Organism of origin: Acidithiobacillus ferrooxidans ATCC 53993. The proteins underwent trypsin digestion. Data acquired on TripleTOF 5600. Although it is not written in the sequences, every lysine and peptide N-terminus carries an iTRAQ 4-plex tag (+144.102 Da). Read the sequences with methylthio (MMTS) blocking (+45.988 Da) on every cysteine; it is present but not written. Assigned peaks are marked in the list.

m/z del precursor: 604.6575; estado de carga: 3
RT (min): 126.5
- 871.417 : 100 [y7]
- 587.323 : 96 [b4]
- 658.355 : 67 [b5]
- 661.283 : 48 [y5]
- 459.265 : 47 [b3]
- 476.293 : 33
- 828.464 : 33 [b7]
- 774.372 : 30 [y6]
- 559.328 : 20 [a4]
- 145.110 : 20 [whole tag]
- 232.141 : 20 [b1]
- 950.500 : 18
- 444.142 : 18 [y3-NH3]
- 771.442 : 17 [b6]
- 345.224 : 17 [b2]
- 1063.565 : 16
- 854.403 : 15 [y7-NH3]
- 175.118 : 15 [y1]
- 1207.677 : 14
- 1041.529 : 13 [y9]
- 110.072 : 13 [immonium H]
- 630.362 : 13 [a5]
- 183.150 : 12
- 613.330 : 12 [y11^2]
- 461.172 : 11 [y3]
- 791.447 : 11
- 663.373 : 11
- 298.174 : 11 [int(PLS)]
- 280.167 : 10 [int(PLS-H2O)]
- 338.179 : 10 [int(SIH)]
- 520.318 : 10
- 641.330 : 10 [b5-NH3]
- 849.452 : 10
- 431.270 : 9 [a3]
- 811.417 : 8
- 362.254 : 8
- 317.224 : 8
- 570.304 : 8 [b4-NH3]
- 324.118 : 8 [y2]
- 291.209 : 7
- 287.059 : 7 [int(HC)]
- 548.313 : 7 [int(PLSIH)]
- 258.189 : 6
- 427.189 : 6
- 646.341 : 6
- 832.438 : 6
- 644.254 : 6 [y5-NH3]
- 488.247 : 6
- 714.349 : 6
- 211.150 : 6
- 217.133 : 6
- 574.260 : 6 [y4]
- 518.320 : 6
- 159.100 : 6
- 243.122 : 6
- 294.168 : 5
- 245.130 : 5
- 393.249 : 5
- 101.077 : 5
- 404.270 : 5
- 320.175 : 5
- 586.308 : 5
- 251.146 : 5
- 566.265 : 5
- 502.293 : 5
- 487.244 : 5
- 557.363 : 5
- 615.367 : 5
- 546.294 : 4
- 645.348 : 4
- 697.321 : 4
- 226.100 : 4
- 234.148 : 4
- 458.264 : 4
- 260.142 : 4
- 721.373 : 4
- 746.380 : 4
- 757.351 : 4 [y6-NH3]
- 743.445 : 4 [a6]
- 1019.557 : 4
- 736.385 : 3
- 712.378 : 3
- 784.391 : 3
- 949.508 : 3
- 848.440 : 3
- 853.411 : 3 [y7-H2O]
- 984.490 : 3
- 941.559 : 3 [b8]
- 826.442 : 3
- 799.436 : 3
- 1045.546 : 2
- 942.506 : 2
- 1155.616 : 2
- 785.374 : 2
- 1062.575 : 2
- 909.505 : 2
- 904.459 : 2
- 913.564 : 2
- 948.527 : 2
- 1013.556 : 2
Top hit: SINQALGIPLSIHCR, confident
Mods: only the fixed ones
Molecular formula: C75[13C]3H134N23[15N]O21S2
Theoretical neutral mass: 1810.9668 Da
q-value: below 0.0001
Observed mass: 1810.951 Da
Order not fixed by the main ion series: none